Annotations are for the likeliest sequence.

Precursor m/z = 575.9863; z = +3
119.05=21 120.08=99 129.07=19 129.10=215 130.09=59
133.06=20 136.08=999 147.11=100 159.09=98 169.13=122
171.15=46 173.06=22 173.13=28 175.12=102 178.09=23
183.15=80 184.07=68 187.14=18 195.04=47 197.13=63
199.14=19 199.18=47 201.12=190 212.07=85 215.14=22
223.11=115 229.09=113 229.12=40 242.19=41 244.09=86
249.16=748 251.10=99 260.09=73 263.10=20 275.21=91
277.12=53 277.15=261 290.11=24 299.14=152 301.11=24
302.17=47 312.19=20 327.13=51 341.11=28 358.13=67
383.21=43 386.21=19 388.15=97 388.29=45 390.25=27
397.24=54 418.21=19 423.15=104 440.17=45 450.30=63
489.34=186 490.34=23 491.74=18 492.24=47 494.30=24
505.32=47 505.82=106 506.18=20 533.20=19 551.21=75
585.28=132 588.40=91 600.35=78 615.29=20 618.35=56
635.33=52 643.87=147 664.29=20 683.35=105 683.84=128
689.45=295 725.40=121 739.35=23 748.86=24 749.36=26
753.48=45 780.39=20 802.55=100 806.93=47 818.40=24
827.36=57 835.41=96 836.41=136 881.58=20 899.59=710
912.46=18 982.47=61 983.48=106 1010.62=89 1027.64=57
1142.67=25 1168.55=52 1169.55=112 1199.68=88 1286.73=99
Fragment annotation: 136.08 = imm. Y | 249.16 = a2 | 899.59 = y8 | 689.45 = y6 | 277.15 = b2 | 129.10 = y1-H2O | 201.12 = internal TV | 489.34 = y4 | 299.14 = internal YY-CO | 643.87 = y12^2 | 725.40 = y13^2 | 223.11 = internal YS-CO | 505.82 = y9-NH3^2 | 423.15 = internal YSGD | 802.55 = y7 | 147.11 = y1 | 251.10 = internal YS | 1286.73 = y12 | 388.15 = internal SGDQ | 588.40 = y5 | 275.21 = y2 | 1010.62 = y9-NH3 | 1199.68 = y11 | 244.09 = internal DQ | 600.35 = y11^2 | 260.09 = internal SGD | 197.13 = internal IT-H2O | 450.30 = y8^2 | 130.09 = y1-NH3 | 827.36 = b7 | 1027.64 = y9 | 327.13 = internal YY | 806.93 = y14^2 | 505.32 = y9-H2O^2 | 302.17 = internal TVT | 388.29 = y3 | 242.19 = internal LK | 173.13 = internal TV-CO | 1142.67 = y10 | 301.11 = internal GDQ | 215.14 = internal IT | 173.06 = internal GD | 881.58 = y8-H2O | 312.19 = internal PIT | 187.14 = internal IT-CO
Ranking:
- IYYSGDQPITVTLKK	99%
Mods: none
Formula: C80H128N18O24
Monoisotopic mass: 1724.9349 Da
Error: +1.3 ppm
Bonds covered: 14 of 14
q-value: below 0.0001
Observed mass: 1724.937 Da
Order not shown by the fragments: none

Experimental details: Sample source (organism): Nasonia vitripennis. Protease for the digest: trypsin. Note that the instrument was Q Exactive HF.